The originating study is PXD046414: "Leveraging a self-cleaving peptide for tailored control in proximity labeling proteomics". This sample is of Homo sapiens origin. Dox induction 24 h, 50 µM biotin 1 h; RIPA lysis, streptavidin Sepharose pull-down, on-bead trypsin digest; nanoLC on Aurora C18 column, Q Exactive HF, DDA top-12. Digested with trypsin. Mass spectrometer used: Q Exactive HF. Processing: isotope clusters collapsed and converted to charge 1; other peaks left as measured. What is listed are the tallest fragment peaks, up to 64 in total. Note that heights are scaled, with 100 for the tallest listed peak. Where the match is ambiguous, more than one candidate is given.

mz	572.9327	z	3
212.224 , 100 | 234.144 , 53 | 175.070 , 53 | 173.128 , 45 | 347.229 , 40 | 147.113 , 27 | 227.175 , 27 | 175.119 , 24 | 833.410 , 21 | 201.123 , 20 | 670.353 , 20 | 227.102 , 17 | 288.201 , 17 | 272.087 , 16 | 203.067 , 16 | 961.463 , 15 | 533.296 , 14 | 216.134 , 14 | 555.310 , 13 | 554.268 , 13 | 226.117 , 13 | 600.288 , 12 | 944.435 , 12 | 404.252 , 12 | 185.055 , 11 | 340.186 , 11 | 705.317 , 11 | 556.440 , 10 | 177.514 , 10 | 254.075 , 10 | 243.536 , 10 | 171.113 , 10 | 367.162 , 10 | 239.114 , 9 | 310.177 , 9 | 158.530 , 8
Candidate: DSSIDTHQYHEGLSK
Chance of being right: 0.99
Modified residues: none | Calculated monoisotopic mass: 1715.7751 Da | Share of listed intensity explained: 58% | Bond coverage: 10 of 14 | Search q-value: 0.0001 | From protein: Putative Polycomb group protein ASXL2 (ASXL2, Q76L83) | Residues: 1046-1060 | Species: Homo sapiens | Observed mass: 1715.776 Da
Peak annotations: 147.113 (y1) | 171.113 (int. GL) | 173.128 (int. SI-28) | 175.070 (a2) | 185.055 (b2-18) | 201.123 (int. SI) | 203.067 (b2) | 216.134 (y2-18) | 234.144 (y2) | 239.114 (int. TH) | 272.087 (b3-18) | 347.229 (y3) | 404.252 (y4) | 533.296 (y5) | 600.288 (y10(2+)) | 670.353 (y6) | 833.410 (y7) | 944.435 (y8-17) | 961.463 (y8)